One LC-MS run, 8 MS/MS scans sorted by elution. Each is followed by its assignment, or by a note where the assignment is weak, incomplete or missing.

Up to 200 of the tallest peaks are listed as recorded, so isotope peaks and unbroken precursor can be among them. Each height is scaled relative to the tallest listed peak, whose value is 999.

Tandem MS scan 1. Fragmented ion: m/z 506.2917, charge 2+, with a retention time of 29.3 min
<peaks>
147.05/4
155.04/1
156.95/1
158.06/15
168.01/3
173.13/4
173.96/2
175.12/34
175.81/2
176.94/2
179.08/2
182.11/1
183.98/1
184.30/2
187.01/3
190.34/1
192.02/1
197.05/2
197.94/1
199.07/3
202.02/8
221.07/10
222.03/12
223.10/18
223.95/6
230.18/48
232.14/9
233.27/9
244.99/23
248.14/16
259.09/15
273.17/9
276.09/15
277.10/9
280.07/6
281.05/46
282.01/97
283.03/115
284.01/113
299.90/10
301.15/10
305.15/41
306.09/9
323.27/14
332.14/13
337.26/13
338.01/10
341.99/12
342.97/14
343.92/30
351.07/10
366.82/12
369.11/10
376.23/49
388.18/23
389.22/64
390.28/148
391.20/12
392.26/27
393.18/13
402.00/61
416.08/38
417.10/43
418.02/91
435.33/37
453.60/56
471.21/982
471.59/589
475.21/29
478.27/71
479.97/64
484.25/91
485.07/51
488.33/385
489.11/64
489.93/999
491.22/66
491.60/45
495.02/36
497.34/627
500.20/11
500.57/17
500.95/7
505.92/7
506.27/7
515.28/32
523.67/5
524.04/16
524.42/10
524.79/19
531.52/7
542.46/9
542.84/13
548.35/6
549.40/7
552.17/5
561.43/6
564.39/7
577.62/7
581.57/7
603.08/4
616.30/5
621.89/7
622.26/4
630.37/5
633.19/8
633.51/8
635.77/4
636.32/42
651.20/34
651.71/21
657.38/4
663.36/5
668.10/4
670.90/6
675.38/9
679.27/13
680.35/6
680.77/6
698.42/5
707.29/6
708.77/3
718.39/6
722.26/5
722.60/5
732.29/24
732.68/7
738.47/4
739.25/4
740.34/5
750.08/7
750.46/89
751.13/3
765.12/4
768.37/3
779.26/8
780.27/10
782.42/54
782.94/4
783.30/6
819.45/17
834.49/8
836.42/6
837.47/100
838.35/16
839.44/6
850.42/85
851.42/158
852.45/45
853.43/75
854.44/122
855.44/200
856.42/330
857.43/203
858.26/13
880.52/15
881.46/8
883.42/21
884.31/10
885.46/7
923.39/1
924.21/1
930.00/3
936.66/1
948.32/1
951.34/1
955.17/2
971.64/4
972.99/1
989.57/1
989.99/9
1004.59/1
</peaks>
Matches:
* [TMTpro]-ASTSVSR [speculative]
Identified fragments: {"175.12": "y1", "376.23": "b1", "435.33": "a2", "497.34": "precursor-H2O^2", "636.32": "y6", "651.20": "b4", "732.29": "b5-H2O", "750.46": "b5", "837.47": "b6", "838.35": "b6 isotope"}

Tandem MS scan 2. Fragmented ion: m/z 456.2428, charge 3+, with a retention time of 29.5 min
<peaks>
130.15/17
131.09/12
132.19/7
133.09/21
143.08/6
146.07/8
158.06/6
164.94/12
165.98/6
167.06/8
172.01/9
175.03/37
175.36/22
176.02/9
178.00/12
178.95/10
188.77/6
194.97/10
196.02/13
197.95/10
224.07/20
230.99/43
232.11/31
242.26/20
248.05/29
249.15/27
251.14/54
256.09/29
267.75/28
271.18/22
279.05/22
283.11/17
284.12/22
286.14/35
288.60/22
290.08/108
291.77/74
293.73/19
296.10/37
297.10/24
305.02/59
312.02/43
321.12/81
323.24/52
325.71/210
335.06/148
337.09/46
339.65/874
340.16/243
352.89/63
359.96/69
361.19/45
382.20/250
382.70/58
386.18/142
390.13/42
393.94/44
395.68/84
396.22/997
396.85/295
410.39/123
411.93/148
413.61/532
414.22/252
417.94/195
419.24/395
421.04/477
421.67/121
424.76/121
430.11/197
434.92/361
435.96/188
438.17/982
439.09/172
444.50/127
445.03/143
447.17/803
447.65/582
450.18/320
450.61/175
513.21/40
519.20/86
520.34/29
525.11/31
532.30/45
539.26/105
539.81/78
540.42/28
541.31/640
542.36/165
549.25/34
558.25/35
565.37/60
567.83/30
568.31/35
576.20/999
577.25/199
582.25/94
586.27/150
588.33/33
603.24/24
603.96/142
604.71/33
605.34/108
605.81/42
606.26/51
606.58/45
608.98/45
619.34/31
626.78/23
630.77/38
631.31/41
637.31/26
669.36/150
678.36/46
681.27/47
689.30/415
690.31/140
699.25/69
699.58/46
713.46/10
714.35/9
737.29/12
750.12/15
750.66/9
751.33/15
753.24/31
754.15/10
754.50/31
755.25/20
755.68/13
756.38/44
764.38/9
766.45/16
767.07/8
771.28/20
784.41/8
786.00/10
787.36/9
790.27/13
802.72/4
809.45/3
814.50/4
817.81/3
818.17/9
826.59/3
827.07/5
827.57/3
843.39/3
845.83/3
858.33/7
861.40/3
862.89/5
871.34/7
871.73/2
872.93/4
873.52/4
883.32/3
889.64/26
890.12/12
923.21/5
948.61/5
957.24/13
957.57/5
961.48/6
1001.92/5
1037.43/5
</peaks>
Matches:
* [TMTpro]-VHHLGGGDRD [tentative]
Identified fragments: {"288.60": "y6^2", "290.08": "y2", "339.65": "b3^2", "396.22": "b4^2", "411.93": "b9^3", "413.61": "y8^2", "424.76": "b5^2", "444.50": "b6-H2O^2", "450.18": "precursor-H2O^3", "519.20": "y5", "520.34": "y5 isotope", "539.26": "b8^2", "541.31": "b2", "542.36": "b2 isotope", "576.20": "y6", "577.25": "y6 isotope", "678.36": "b3", "689.30": "y7", "690.31": "y7 isotope"}

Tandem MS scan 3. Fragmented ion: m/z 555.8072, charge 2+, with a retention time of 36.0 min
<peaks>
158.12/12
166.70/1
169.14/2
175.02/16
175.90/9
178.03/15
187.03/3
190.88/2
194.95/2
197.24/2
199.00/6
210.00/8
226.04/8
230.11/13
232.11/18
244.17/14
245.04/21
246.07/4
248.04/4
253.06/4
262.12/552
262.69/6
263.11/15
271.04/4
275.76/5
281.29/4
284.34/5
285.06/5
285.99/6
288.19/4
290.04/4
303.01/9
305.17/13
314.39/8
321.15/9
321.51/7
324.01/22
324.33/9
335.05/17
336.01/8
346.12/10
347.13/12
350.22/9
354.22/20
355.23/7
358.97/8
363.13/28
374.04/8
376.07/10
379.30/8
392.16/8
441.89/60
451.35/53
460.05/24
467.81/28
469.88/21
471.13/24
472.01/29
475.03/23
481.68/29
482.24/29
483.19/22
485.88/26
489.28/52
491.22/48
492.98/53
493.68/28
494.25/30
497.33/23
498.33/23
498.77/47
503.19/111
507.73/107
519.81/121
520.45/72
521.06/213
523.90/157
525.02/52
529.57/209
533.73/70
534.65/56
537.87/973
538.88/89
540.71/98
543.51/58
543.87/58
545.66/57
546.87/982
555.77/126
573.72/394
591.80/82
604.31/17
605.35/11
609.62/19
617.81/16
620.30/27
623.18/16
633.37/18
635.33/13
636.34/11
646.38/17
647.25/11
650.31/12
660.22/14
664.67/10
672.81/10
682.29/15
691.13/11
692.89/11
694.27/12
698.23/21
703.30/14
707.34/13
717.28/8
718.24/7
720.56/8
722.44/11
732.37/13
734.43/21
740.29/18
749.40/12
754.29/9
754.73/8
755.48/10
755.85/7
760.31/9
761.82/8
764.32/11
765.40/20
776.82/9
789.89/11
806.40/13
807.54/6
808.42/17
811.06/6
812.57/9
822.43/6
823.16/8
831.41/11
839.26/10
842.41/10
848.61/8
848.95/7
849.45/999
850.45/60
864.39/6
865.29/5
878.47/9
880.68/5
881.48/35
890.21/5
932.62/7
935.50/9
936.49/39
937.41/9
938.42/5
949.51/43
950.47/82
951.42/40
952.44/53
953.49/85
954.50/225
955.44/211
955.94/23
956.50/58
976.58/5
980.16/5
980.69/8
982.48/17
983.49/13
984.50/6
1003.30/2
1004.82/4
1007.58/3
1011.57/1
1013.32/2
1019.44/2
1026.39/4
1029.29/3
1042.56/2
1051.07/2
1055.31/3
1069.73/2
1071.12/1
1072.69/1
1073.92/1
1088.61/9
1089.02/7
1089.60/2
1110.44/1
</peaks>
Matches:
* [TMTpro]-GETGVTSR [tentative]
Identified fragments: {"245.04": "y2-NH3", "262.12": "y2", "363.13": "y3", "491.22": "b2", "546.87": "precursor-H2O^2", "620.30": "y6", "849.45": "b6", "850.45": "b6 isotope", "936.49": "b7", "937.41": "b7 isotope"}

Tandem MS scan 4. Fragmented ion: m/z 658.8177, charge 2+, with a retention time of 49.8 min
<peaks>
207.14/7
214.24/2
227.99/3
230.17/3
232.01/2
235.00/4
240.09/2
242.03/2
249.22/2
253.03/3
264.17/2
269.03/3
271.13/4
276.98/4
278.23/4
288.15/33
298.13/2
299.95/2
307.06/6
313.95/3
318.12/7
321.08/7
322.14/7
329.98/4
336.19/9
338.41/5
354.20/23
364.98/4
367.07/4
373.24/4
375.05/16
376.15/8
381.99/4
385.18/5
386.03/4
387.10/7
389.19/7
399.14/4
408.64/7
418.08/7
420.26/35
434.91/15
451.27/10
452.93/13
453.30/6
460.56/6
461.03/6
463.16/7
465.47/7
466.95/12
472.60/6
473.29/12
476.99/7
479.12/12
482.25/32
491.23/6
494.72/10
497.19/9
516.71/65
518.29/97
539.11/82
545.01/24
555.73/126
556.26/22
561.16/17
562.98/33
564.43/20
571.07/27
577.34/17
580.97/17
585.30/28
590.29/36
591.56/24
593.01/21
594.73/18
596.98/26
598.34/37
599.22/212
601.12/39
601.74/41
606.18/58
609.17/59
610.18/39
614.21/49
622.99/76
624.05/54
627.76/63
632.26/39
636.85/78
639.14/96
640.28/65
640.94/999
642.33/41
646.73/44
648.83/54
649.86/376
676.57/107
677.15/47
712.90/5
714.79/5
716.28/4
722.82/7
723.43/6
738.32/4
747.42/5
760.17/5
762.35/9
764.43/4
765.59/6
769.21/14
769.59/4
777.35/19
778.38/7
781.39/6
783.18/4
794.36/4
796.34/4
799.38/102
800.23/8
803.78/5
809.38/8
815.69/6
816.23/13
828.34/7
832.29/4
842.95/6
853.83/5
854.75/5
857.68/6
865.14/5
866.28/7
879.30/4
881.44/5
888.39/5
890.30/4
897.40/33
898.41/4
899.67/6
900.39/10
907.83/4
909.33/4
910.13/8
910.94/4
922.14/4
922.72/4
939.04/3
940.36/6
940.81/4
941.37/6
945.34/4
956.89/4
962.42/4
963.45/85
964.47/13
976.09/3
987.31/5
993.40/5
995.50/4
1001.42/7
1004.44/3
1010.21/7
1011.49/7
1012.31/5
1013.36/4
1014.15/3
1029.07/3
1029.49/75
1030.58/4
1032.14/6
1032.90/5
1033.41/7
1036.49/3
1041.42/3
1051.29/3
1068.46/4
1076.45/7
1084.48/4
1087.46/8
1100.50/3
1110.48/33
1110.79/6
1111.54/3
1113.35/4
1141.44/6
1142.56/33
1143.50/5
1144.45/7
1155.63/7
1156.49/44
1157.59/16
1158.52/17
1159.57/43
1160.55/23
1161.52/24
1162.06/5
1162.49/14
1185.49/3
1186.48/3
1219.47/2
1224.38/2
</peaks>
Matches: no confident match

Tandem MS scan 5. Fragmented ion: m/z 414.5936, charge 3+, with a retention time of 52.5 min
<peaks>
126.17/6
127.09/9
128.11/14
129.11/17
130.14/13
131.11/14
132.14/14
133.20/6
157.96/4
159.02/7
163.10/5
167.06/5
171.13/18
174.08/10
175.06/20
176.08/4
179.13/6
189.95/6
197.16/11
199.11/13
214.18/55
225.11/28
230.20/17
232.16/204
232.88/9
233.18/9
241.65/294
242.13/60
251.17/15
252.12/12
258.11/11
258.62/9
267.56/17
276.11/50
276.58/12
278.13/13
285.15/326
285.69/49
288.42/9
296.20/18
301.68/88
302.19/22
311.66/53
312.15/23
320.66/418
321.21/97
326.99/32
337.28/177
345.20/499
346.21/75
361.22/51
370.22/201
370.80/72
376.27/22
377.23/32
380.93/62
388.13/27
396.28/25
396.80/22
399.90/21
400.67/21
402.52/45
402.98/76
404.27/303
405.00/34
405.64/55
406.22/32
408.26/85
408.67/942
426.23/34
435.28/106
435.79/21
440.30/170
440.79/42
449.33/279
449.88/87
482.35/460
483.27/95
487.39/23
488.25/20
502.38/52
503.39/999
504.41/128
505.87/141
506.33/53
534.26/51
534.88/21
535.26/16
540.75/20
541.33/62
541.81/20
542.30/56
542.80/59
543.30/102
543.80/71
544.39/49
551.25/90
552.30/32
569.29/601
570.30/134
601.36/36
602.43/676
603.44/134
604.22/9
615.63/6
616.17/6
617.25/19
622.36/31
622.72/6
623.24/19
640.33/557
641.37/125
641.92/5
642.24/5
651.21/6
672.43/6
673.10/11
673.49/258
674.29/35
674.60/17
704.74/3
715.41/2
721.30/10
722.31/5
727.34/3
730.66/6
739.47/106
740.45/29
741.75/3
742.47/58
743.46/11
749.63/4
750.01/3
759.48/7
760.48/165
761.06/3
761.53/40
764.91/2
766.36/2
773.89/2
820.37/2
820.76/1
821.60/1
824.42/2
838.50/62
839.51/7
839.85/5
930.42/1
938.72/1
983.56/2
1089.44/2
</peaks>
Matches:
* [TMTpro]-VVVASHLGR [good]
Intensity explained: 76%
Identified fragments: {"175.06": "y1", "232.16": "y2", "241.65": "y4^2", "285.15": "y5^2", "301.68": "b3^2", "320.66": "y6^2", "337.28": "b4^2", "345.20": "y3", "370.22": "y7^2", "376.27": "a1", "380.93": "b5^2", "404.27": "b1", "408.67": "precursor-H2O^3", "440.30": "b6-H2O^2", "449.33": "b6^2", "482.35": "y4", "483.27": "y4 isotope", "503.39": "b2", "504.41": "b2 isotope", "505.87": "b7^2", "569.29": "y5", "570.30": "y5 isotope", "602.43": "b3", "603.44": "b3 isotope", "622.36": "y6-H2O", "640.33": "y6", "641.37": "y6 isotope", "673.49": "b4", "674.29": "b4 isotope", "739.47": "y7", "740.45": "y7 isotope", "742.47": "b5-H2O", "743.46": "b5-H2O isotope", "760.48": "b5", "838.50": "y8", "839.51": "y8 isotope"}

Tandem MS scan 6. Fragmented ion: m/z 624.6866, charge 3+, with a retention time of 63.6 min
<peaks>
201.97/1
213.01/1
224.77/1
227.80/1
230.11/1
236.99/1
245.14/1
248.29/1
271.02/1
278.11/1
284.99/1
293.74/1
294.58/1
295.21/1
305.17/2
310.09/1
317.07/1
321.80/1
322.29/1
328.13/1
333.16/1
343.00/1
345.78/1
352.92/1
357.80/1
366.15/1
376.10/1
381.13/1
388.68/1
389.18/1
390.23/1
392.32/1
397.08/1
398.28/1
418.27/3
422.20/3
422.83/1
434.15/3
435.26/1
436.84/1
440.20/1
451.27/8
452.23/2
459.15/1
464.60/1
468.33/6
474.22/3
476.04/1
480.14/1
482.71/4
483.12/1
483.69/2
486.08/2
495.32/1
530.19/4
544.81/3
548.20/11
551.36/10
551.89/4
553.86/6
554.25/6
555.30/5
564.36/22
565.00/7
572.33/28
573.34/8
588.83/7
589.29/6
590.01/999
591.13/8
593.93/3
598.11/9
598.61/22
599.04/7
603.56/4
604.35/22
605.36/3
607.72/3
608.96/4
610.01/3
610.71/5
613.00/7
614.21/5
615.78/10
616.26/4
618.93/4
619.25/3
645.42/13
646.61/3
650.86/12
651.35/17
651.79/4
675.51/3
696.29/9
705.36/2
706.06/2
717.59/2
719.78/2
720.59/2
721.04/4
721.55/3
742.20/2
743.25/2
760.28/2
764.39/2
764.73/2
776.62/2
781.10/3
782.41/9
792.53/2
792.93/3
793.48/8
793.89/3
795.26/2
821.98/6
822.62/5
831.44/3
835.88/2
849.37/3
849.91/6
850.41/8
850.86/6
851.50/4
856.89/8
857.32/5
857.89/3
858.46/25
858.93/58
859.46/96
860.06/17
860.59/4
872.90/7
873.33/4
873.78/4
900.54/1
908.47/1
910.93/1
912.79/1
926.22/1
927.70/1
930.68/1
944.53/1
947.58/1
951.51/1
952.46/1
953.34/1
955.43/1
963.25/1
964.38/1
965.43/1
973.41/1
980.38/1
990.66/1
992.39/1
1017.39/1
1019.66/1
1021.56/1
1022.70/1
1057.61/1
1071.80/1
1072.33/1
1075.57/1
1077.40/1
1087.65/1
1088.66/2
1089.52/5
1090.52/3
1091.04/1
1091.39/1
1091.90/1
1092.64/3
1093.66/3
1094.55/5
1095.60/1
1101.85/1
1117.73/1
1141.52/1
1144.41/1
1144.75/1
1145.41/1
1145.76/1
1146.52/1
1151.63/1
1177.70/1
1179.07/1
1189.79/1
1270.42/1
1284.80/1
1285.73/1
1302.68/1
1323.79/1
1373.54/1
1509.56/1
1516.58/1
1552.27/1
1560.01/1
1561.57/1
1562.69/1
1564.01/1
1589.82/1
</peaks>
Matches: unidentified

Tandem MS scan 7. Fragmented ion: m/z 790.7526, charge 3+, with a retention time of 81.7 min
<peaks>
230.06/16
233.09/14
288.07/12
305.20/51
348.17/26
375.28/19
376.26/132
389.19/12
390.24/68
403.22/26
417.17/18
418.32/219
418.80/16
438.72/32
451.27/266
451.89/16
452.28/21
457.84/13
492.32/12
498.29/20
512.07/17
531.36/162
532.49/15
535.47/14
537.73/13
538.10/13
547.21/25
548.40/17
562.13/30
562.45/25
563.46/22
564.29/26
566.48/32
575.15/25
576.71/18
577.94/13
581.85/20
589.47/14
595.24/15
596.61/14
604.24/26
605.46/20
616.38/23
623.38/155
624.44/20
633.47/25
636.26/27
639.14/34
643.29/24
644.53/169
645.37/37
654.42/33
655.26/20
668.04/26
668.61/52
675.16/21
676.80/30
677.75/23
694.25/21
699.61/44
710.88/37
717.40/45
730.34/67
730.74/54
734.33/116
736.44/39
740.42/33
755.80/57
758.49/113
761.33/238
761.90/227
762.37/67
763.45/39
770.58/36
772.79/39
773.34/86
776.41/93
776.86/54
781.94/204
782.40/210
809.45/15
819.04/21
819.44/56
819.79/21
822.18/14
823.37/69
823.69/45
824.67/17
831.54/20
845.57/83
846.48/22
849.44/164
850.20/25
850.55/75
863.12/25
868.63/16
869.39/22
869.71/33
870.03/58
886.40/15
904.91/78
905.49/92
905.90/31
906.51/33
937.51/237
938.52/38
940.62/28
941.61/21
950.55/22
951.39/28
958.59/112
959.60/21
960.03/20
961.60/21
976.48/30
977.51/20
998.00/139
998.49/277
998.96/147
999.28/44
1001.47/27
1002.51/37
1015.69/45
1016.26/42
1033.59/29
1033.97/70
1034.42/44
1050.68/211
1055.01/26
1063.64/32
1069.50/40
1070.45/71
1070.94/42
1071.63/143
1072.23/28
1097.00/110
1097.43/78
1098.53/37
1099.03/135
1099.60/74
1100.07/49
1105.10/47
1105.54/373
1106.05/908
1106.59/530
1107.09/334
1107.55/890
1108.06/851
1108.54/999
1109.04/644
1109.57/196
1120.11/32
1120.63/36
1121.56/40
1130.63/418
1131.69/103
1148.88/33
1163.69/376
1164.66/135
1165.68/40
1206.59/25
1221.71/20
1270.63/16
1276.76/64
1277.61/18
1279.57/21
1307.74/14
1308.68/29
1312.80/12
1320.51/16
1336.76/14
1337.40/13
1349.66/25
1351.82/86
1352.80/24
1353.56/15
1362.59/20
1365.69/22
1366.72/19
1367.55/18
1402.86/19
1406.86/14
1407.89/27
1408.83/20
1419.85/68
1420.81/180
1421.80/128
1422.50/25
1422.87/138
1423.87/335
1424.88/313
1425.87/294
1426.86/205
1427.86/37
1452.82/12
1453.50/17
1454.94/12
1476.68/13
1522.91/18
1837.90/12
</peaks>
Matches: unknown

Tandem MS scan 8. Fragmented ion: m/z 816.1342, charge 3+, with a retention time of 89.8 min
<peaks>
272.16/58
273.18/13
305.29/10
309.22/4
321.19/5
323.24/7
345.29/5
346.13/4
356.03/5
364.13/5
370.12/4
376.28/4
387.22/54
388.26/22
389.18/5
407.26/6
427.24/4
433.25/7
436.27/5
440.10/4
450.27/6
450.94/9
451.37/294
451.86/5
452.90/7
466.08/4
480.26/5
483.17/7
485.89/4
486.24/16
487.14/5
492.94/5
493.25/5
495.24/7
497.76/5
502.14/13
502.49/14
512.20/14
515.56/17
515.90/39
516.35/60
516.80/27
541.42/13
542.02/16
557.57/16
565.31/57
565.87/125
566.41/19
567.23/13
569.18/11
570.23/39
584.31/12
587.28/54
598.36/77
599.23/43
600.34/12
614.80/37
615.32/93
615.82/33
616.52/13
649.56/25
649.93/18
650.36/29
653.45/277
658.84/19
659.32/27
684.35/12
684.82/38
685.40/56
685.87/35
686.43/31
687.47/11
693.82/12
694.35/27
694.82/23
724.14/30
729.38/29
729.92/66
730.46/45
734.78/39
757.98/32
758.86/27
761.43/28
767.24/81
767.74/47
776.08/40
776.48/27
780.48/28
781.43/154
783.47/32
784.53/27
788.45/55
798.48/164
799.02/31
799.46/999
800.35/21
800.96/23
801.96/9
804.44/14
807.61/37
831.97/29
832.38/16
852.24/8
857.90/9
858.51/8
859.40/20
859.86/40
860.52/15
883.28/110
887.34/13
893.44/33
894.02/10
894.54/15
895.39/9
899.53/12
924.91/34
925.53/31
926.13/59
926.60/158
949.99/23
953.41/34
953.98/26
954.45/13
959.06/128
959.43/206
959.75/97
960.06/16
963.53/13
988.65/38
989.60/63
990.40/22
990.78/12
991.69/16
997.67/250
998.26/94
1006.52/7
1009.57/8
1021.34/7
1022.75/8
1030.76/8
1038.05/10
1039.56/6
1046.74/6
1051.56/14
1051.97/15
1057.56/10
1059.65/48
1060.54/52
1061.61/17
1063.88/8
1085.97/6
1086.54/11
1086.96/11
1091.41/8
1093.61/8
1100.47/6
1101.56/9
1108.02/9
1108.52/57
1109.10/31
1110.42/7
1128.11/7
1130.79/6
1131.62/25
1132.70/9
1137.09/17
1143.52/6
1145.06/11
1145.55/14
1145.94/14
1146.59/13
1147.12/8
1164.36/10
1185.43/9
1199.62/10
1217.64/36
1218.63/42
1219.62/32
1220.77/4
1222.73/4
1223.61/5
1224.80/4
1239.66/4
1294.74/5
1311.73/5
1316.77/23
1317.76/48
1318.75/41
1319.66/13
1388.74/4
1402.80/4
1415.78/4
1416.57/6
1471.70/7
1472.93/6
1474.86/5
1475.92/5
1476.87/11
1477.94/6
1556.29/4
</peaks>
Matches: unassigned

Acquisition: The biological material was derived from Streptomyces formicae. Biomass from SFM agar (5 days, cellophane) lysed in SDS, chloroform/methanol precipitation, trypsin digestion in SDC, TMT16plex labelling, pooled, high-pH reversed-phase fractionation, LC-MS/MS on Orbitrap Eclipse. Sample conditions: material: whole-cell biomass; medium: SFM agar; time: 5 days growth. Digestion of the proteins employed trypsin. Instrument = Orbitrap Eclipse; fragmentation = CID. Fragment m/z values are accurate only to about 0.5.